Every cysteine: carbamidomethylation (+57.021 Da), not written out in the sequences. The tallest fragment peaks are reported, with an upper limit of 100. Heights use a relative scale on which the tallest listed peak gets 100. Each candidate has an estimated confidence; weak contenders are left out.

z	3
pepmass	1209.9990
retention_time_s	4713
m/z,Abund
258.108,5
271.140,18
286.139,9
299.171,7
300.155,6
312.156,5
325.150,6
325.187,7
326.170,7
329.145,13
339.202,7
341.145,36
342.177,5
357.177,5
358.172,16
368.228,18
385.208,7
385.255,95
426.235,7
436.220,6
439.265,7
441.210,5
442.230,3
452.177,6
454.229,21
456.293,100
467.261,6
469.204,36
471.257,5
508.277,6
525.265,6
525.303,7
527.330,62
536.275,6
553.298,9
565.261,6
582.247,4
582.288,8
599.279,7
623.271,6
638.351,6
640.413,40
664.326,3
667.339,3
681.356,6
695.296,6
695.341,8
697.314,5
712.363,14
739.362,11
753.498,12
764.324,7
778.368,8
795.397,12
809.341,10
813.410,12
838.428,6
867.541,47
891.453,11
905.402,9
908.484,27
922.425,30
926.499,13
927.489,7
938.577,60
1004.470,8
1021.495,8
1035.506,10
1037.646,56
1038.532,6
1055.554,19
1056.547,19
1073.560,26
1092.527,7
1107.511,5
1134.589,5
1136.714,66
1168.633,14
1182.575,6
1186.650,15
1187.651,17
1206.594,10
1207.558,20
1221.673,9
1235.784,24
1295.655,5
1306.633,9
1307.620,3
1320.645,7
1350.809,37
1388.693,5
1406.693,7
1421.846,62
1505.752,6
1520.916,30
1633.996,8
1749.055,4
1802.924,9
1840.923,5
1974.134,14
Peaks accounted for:
- y3 +PLR, 385.26
- y4 +A, 456.29
- y5 +A, 527.33
- y6 +L, 640.41
- y7 +I, 753.50
- y8 +N, 867.54
- y9 +A, 938.58
- y10 +V, 1037.65
- y11 +V, 1136.71
- y12 +V, 1235.78
- y13 +D, 1350.81
- y14 +A, 1421.85
- y15 +V, 1520.92
- y16 +L, 1634.00
- y19 +PEN, 1974.13
- y23²⁺, 1221.67
- b3 +NGV, 271.14
- b4 +A, 342.18
- b6 +EQ, 599.28
- b7 +L, 712.36
- b8 +T, 813.41
- b9 +L, 926.50
- b10 +F, 1073.56
- b11 +L, 1186.65
- y3-NH3, 368.23
- y4-NH3, 439.27
- b4-NH3, 325.15
- b6-NH3, 582.25
- b7-NH3, 695.34
- b8-H2O, 795.40
- b9-H2O, 908.48
- b10-H2O, 1055.55
- b11-H2O, 1168.63
- internal EQ, 258.11
- internal VAD, 286.14
- internal ANI, 299.17
- internal VAE, 300.16
- internal AEQ, 329.15
- internal LPQ, 339.20
- internal PQD, 341.15
- internal ENL, 357.18
- internal VADV, 385.21
- internal AEQL, 442.23
- internal LPQD, 454.23
- internal PQDQ, 469.20
- internal PENLV, 553.30
- internal PQDQPE, 695.30
- b11 iso1, 1187.65
Sequence: NGVAEQLTLFLPQDQPENLVADVVVANILAAPLR
Match probability: 99%
Formula: C163H267N43O50
Theoretical neutral mass: 3626.9672 Da
Protein match: Ribosomal protein L11 methyltransferase (prmA, B6ENA3)
Position in protein: 205-238
Neutral mass: 3626.975 Da
Order not fixed by the main ion series: N1-V3, E5-Q6, P12-Q15, P16-N18, P32-R34

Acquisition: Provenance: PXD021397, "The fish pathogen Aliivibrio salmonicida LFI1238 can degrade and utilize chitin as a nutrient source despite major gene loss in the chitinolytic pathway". The sample was prepared from Aliivibrio salmonicida LFI1238. Recorded for this sample: strain: LFI1238; medium: minimal medium with 1% beta-chitin as sole carbon source; time: mid-exponential phase. Proteolysis: trypsin. Which instrument and fragmentation? Q Exactive and HCD.